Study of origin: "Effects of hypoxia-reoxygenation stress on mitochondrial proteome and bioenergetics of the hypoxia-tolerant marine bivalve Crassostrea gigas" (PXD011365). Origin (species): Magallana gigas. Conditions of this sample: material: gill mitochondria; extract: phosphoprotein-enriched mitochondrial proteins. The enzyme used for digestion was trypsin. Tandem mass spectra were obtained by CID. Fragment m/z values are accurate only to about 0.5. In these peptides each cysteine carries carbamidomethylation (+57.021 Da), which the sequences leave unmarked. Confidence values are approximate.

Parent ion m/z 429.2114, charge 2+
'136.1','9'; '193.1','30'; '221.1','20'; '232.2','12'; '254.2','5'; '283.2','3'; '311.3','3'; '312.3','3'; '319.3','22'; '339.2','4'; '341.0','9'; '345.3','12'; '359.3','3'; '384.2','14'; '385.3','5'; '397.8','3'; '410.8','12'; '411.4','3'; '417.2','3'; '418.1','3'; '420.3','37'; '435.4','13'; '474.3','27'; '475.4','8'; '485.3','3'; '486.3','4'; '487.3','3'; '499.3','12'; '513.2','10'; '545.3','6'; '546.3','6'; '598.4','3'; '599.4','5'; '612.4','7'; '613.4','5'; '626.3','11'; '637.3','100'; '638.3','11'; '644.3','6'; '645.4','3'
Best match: GYYELGR
Certainty: 0.98
Mods: none | Formula: C39H56N10O12 | Monoisotopic mass: 856.4079 Da | Error: +0.4 ppm | Matched intensity: 72% | Bonds covered: 4 of 6 | Order not fixed by the main ion series: G1-Y2, G6-R7
Peak assignments:
'136.1','9' (Imm-Y); '193.1','30' (a2); '221.1','20' (b2); '232.2','12' (y2); '254.2','5' (unassigned); '283.2','3' (unassigned); '311.3','3' (unassigned); '312.3','3' (unassigned); '319.3','22' (y5++); '339.2','4' (unassigned); '341.0','9' (unassigned); '345.3','12' (y3); '359.3','3' (unassigned); '384.2','14' (b3); '385.3','5' (b3 isotope); '397.8','3' (unassigned); '410.8','12' (unassigned); '411.4','3' (unassigned); '417.2','3' (unassigned); '418.1','3' (unassigned); '420.3','37' (p-H2O++); '435.4','13' (unassigned); '474.3','27' (y4); '475.4','8' (y4 isotope); '485.3','3' (unassigned); '486.3','4' (unassigned); '487.3','3' (unassigned); '499.3','12' (unassigned); '513.2','10' (b4); '545.3','6' (unassigned); '546.3','6' (unassigned); '598.4','3' (a5); '599.4','5' (unassigned); '612.4','7' (unassigned); '613.4','5' (unassigned); '626.3','11' (b5); '637.3','100' (y5); '638.3','11' (y5 isotope); '644.3','6' (unassigned); '645.4','3' (unassigned)